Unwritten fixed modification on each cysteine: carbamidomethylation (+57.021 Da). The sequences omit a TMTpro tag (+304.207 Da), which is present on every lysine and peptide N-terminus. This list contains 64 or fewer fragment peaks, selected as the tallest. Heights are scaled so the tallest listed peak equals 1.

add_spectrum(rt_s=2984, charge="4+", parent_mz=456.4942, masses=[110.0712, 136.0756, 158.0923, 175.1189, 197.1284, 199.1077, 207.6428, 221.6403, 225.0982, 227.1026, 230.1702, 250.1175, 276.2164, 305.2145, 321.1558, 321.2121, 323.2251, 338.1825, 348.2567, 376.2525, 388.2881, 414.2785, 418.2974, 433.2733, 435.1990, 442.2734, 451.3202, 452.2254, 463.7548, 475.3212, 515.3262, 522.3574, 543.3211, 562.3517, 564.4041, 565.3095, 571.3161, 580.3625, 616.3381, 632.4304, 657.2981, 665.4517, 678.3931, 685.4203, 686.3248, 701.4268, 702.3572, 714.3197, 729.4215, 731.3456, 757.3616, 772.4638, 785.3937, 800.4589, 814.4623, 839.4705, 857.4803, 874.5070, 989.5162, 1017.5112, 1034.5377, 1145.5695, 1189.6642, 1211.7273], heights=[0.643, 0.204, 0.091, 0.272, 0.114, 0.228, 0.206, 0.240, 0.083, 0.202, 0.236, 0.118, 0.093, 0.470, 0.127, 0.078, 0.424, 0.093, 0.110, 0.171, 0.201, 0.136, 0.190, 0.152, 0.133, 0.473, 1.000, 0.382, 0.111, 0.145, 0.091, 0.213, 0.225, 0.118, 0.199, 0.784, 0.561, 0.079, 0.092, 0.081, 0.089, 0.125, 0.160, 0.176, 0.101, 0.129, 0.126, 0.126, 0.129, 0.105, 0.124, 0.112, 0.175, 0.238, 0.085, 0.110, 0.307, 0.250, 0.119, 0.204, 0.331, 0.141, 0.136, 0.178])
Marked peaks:
H immonium	110.07
Y immonium	136.08
y(1)-NH3	158.09
y(1)	175.12
b(1)²⁺	221.64
cleaved tag	305.21
y(2)-NH3	321.16
y(2)	338.18
a(1)	414.28
y(3)-NH3	435.20
b(1)	442.27
y(3)	452.23
y(4)	565.31
b(3)	616.34
y(5)	678.39
a(4)	701.43
b(4)	729.42
a(5)	772.46
b(5)	800.46
b(6)-H2O	839.47
b(6)	857.48
a(7)	989.52
b(7)	1017.51
b(8)	1145.57
Shortlist:
- HSSLAGCQIINYR (confidence 0.99)
Modifications: only the fixed ones | Chemical formula: C72[13C]7H128N22[15N]2O23S | Calculated mass: 1821.9480 Da | Explained intensity: 43% | Bond coverage: 11 of 12 | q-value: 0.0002 | Observed mass: 1821.948 Da | Order not fixed by the main ion series: none

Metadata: The specimen is from Mus musculus. Sample conditions: material: chondrocytes; extract: total protein (unenriched); fraction: 07. The proteins had been digested by trypsin. Acquired on Orbitrap Fusion Lumos.